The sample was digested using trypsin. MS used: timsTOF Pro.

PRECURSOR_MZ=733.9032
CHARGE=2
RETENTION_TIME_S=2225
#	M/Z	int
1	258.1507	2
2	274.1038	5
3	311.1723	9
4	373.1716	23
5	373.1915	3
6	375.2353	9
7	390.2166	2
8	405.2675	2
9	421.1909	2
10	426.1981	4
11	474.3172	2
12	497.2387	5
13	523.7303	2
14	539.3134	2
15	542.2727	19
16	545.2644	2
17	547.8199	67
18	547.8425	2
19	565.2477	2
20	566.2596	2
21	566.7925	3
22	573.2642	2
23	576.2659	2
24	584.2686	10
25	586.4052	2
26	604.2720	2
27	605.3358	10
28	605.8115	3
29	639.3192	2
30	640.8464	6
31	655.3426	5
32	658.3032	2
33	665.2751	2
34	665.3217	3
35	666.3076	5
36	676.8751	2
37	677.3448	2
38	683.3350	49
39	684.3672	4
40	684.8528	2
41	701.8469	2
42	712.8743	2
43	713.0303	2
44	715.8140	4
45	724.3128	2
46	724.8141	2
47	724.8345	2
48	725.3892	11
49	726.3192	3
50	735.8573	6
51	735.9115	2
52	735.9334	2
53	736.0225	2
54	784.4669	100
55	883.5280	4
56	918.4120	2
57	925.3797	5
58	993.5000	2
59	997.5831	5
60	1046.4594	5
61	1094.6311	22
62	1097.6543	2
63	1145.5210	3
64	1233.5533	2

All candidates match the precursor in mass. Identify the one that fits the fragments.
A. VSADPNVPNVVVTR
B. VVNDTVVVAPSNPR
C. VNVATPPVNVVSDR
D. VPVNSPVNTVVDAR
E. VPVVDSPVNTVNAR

A, that is, VSADPNVPNVVVTR. The b and y ion matches total 13 for A, 1 for B, 1 for C, 1 for D and 1 for E.

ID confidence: 0.99
Annotated peaks:
274.1038: internal-SAD
311.1723: internal-PNV
373.1716: b4
375.2353: y3
426.1981: internal-DPNV
547.8199: y10²⁺
566.2596: b6-H2O
584.2686: b6
605.3358: y11²⁺
640.8464: y12²⁺
655.3426: a7
665.3217: b7-H2O
666.3076: b7-NH3
683.3350: b7
684.3672: y13²⁺
725.3892: parent-NH3²⁺
784.4669: y7
883.5280: y8
993.5000: b10
997.5831: y9
1094.6311: y10